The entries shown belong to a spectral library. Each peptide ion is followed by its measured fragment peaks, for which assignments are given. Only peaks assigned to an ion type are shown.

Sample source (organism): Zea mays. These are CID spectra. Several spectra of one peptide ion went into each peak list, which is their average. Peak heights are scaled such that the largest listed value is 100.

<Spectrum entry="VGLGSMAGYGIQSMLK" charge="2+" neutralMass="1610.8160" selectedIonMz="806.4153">
<mz>396.2171 414.2283 478.2620 517.2698 527.2548 545.2642 588.3089 598.2929 606.3196 616.3028 655.3137 671.8169 672.3231 673.3245 719.4016 728.3605 747.8646 756.8689 776.4215 797.3989 836.3841 939.4844 996.5050 1006.4867 1067.5413 1134.5504 1198.5800 1285.6101 1342.6337 1343.6477</mz>
<intensity>11 11 22 12 21 19 18 18 31 31 10 8 10 13 13 19 8 19 69 31 16 33 100 9 76 6 25 13 20 21</intensity>
<ion>"b5-H2O" "b5" "y4" "a6" "b6-H2O" "b6" "y5-H2O" "b7-H2O" "y5" "b7" "b8-H2O" "y13++" "y13++ isotope" "b8" "y6" "y14++" "y15-H2O++" "y15++" "y7" "precursor-H2O++" "b9" "y8" "y9" "b11" "y10" "b12" "y11" "y12" "y13" "y13 isotope"</ion>
</Spectrum>
Estimated confidence: confident

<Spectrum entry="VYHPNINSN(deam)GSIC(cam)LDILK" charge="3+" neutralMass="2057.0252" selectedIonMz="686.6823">
<mz>400.1916 437.7518 488.3019 567.2889 583.7553 592.7629 601.3824 610.8041 611.2906 612.2846 680.6682 696.3733 724.3677 761.4108 838.4095 874.4938 925.4408 961.5268 1018.5477 1097.4888 1133.5720 1167.5034 1184.5231 1220.6086</mz>
<intensity>15 10 11 9 9 10 18 15 18 10 16 8 31 100 32 33 13 20 12 10 12 10 10 9</intensity>
<ion>"b3" "y7++" "y4" "y10++" "b11-H2O++" "b11++" "y5" "y11++" "b5" "b5 isotope" "precursor-H2O+++" "a6" "b6" "y6" "b7" "y7" "b8" "y8" "y9" "b10" "y10" "b11-NH3" "b11" "y11"</ion>
</Spectrum>
Estimated confidence: confident

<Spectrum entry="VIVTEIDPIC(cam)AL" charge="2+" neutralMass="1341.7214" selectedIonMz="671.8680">
<mz>185.1582 232.0704 312.2208 345.1520 363.1619 371.1659 413.2682 459.1978 486.2006 524.2971 542.3099 573.2970 627.4034 637.3894 655.3946 688.3246 752.4106 770.4187 783.3872 801.4140 867.4709 930.4555 980.5487</mz>
<intensity>6 8 10 6 36 13 8 18 10 37 18 25 6 8 29 33 15 100 8 18 26 6 23</intensity>
<ion>"a2" "C(cam)A internal" "b3" "y3-H2O" "y3" "PIC(cam) internal" "b4" "TEID internal" "DPIC(cam) internal" "b5-H2O" "b5" "y5" "a6" "b6-H2O" "b6" "y6" "b7-H2O" "b7" "y7-H2O" "y7" "b8" "y8" "b9"</ion>
</Spectrum>
Estimated confidence: confident